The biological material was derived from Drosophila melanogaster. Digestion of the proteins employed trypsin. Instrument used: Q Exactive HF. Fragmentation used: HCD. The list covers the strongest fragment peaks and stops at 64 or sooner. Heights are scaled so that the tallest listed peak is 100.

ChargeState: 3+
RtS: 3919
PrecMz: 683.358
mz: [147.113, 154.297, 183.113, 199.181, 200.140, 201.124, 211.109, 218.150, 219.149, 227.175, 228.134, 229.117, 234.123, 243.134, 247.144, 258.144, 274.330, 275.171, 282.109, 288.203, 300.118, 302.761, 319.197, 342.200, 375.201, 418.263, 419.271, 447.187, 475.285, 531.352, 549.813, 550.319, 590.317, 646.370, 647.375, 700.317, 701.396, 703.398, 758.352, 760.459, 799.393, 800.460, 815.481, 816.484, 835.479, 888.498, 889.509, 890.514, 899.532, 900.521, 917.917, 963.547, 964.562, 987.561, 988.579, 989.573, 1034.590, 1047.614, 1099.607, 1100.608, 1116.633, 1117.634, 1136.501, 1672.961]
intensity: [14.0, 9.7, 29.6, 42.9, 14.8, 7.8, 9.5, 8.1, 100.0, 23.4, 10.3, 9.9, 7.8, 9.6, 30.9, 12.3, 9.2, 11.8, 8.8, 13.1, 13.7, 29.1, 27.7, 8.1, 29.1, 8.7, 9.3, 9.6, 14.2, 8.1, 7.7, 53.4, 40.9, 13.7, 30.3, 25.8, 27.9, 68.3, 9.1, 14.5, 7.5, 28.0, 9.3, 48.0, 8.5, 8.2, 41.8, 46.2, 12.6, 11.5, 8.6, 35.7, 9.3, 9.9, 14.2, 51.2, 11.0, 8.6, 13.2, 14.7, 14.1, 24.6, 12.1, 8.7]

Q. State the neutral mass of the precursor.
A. 2047.052 Da, which is the difference m/z − 1.00728 multiplied by 3.

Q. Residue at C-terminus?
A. Lysine (K)

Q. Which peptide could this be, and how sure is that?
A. ILEDNDVSQAFLIDTVQK 99%

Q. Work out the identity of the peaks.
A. y1 147.11; a2 199.18; b2 227.18; y2-NH3 258.14; y2 275.17; int. LID 342.20; y4 475.29; y5 590.32; b6 700.32; y6 703.40; b7 799.39; y7 816.48; y8 963.55; y9 1034.59

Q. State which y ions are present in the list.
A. y1, y2, y4, y5, y6, y7, y8 and y9.